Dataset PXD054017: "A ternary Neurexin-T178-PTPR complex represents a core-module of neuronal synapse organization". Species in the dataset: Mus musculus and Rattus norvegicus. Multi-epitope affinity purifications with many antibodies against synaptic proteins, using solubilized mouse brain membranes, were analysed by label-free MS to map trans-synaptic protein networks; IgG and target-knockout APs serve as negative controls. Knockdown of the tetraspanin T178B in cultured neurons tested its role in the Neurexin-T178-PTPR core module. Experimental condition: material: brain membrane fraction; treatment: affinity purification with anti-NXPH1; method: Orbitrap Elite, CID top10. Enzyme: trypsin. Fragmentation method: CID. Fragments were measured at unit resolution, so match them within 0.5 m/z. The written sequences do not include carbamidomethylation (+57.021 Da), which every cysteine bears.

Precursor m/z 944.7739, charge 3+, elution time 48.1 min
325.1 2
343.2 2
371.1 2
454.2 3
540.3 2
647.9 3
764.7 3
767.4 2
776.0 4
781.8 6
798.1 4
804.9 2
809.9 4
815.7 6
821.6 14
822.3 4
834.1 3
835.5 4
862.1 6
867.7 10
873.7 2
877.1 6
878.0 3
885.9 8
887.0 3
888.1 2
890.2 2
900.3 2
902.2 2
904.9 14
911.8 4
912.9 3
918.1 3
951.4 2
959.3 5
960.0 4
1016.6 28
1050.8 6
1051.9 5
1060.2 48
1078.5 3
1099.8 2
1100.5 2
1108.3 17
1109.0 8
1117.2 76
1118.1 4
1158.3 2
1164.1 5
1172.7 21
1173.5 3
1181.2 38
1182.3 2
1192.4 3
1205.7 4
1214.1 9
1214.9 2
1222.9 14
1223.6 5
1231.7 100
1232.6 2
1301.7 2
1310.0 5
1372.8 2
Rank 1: YM(ox)CENQATISSK(fo)LQTCCDKPLLK
Match confidence: speculative, 35%
Runners-up: YM(ox)CENQATISSKLQT(fo)CCDKPLLK (speculative, 25%); YM(ox)CENQATISS(fo)KLQTCCDKPLLK (speculative, 20%); something unlisted (speculative, 20%)
Same sequence; the site is what is uncertain.
Neutral mass: 2831.300 Da
Peak annotations (best match): 809.9: y13^2; 873.7: y7; 1016.6: y8-NH3; 1060.2: y18^2; 1108.3: y19-H2O^2; 1117.2: y19^2; 1172.7: y20-H2O^2; 1301.7: b11